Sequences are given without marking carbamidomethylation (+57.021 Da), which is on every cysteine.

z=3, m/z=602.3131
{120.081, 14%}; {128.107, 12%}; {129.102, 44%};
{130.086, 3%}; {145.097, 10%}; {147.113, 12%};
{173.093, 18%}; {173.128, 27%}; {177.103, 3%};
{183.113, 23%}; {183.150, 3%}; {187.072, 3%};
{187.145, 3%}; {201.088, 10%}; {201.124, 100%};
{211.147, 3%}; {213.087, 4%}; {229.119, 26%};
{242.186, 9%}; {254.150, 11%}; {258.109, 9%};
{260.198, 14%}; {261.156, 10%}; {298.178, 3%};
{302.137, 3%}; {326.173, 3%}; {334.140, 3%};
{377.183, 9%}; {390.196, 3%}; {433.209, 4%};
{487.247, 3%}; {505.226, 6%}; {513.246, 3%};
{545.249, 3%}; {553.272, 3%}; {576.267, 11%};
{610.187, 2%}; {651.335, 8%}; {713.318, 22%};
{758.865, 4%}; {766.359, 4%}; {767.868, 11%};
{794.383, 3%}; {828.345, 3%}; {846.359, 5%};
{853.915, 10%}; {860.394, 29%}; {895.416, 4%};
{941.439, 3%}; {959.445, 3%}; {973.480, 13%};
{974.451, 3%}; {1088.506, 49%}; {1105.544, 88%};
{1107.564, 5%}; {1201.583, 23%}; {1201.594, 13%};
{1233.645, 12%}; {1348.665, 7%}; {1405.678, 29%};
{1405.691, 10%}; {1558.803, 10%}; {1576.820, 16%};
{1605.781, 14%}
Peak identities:
m/z 147.11: y1 +K
m/z 260.20: y2 +L
m/z 651.34: y5 +FEN[+0.9840]
m/z 326.17: y5^2+
m/z 766.36: y6 +D
m/z 895.42: y7 +E
m/z 1105.54: y9 +PL
m/z 553.27: y9^2+
m/z 1233.65: y10 +K
m/z 1576.82: y13 +ETL
m/z 229.12: b2 +DL
m/z 129.10: y1-H2O
m/z 130.09: y1-NH3
m/z 242.19: y2-H2O
m/z 487.25: y4-NH3
m/z 1088.51: y9-NH3
m/z 1558.80: y13-H2O
m/z 201.12: a2
m/z 183.15: internal PL-CO
m/z 211.15: internal PL
m/z 120.08: imm(F)
Call: DLETLKPLEDFEN[+0.9840]LK - high, 98%
PTMs: deamidation on N13 | Elemental formula: C81H129N17O29 | Monoisotopic mass: 1803.9142 Da | Order not shown by the fragments: D1-L2, E3-L5, P7-L8, F11-N13

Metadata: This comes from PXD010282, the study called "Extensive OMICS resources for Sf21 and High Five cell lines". Species in the dataset: Spodoptera frugiperda and Trichoplusia ni. Sample details: strain: High Five; material: cells; extract: tryptic peptides, high pH reversed-phase prefractionated; method: MaxQuant Andromeda peak list, HCD FTMS. The proteins had been digested by trypsin. Fragment peaks have been charge-reduced to 1+ wherever their charge could be determined.